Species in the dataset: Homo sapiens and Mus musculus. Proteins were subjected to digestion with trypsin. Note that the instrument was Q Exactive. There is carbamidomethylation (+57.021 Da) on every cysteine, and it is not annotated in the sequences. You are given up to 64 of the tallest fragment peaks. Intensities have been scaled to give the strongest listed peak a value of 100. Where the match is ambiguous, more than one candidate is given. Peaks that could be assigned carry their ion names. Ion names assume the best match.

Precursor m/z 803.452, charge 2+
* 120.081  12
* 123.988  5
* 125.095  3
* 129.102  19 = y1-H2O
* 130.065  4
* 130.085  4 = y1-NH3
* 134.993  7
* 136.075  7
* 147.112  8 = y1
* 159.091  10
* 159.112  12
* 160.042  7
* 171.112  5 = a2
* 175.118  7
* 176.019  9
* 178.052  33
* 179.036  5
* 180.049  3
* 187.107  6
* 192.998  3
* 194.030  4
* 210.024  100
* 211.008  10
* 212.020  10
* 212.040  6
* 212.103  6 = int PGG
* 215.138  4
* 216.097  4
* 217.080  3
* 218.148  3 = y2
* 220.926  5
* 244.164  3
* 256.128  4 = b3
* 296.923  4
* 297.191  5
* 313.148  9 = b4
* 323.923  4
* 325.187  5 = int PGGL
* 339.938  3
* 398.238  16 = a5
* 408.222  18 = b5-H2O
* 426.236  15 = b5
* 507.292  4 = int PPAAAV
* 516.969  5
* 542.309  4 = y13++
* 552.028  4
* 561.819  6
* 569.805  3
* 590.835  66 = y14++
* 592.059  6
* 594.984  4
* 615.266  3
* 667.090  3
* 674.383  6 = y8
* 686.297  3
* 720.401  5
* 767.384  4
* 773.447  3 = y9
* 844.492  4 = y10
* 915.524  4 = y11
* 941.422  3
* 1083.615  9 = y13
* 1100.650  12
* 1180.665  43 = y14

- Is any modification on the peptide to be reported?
  No modification to report.

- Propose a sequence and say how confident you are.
  TPGGLPPAAAVAAAAATAK - 99%

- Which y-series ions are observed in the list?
  y1, y2, y8, y9, y10, y11, y13 and y14.

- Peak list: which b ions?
  b3, b4 and b5.

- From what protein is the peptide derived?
  Poly(U)-binding-splicing factor PUF60 (PUF60, Q9UHX1, Homo sapiens), residues 314 to 332; number of other genes with the same peptide: 1.